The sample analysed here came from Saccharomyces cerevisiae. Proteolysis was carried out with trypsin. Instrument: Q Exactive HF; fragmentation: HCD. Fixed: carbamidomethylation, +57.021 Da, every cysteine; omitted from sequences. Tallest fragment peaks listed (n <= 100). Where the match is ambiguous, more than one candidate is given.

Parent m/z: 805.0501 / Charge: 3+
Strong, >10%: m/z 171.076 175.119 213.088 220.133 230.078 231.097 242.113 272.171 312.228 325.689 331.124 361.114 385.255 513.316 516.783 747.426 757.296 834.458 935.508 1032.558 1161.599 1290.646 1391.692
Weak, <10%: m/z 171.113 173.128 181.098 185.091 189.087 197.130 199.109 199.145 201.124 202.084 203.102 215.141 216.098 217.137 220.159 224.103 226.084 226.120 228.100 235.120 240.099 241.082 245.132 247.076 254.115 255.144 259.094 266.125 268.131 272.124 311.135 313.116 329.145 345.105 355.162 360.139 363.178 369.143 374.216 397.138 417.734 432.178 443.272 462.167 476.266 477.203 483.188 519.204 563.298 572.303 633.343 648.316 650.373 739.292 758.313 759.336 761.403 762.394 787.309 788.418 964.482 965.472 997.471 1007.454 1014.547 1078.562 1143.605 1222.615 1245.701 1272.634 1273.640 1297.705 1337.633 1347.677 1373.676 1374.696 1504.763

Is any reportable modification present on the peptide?
No, nothing to report.

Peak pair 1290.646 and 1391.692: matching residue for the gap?
The separation is 101.046, consistent with threonine (T) at residue mass 101.048.

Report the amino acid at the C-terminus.
R (arginine).

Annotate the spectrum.
ion	m/z
y1 +R	175.119
y2 +P	272.171
y3 +I	385.255
y4 +Q	513.316
y5 +H	650.373
y5²⁺	325.689
y6 +P	747.426
y6²⁺	374.216
y7 +S	834.458
y7²⁺	417.734
y8 +T	935.508
y9 +P	1032.558
y9²⁺	516.783
y10 +E	1161.599
y11 +E	1290.646
y12 +T	1391.692
y13 +I	1504.763
y2-NH3	255.144
y5-NH3	633.343
y9-H2O	1014.547
y10-H2O²⁺	572.303
y11-H2O	1272.634
y12-H2O	1373.676
b3-H2O	242.113
b4-H2O	329.145
internal ST-H2O	171.076
internal PT-CO	171.113
internal PT-H2O	181.098
internal SP	185.091
internal ST	189.087
internal IT-H2O	197.130
internal PT	199.109
internal ND-CO	202.084
internal TT	203.102
internal TE-H2O	213.088
internal IT	215.141
internal TN	216.098
internal MI-CO	217.137
internal ND	230.078
internal TE	231.097
internal PH	235.120
internal EE-H2O	241.082
internal MI	245.132
internal DM	247.076
internal EE	259.094
internal HQ	266.125
internal TND-H2O	313.116
internal TND	331.124
internal TEE	360.139
internal PHQ	363.178
internal TNDM	462.167
y11-H2O+i	1273.640

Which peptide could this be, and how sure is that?
ASTSTTNDMITEEPTSPHQIPR [0.99]

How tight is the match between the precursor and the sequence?
The calculated m/z is 805.0482, so the error is +2.4 ppm.

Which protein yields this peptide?
Glycogen phosphorylase (GPH1, P06738), residues 4 to 25.

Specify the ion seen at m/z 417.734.
The ion y7²⁺ gives the peak at m/z 417.734; it corresponds to the last 7 residues (SPHQIPR), charge 2+.